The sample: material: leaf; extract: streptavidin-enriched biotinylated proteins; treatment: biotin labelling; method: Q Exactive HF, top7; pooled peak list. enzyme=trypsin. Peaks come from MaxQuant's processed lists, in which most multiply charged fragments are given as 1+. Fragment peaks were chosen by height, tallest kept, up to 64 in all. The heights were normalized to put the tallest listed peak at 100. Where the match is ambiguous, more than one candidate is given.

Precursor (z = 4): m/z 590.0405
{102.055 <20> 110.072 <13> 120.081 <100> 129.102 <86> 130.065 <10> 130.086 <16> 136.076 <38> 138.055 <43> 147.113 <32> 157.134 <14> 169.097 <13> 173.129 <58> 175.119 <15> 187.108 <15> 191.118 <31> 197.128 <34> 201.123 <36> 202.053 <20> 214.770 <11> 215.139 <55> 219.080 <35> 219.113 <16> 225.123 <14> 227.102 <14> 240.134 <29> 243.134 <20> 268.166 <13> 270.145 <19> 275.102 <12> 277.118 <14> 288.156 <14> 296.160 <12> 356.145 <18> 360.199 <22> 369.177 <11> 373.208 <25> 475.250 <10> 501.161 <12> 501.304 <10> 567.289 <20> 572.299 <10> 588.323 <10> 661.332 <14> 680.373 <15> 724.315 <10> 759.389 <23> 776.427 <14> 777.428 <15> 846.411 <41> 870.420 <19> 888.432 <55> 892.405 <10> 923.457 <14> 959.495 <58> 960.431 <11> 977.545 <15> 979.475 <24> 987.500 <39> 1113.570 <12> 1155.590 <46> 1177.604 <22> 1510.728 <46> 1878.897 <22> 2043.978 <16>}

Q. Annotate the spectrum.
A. {"147.113": "y1 +K", "373.208": "y3 +PE", "187.108": "y3++", "501.304": "y4 +K", "759.389": "y6 +EE", "888.432": "y7 +E", "987.500": "y8 +V", "1155.590": "y10 +PA", "1510.728": "y13 +PEE", "2043.978": "y17", "243.134": "b2 +EL", "129.102": "y1-H2O", "130.086": "y1-NH3", "870.420": "y7-H2O", "1878.897": "y16-H2O", "225.123": "b2-H2O", "296.160": "b3-H2O", "102.055": "a1", "215.139": "a2", "268.166": "int. PAV", "356.145": "int. PEE", "120.081": "F immonium"}

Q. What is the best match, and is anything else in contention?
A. ELAFEEKPEEPAVEEEKPEK
Match confidence: high

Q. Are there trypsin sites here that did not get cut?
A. There are none.

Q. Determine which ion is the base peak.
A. You are looking at F immonium at m/z 120.081, which corresponds to the immonium ion of phenylalanine.

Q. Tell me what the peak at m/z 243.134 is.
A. The peak at m/z 243.134 is b2: the first 2 residues (EL), charge 1+.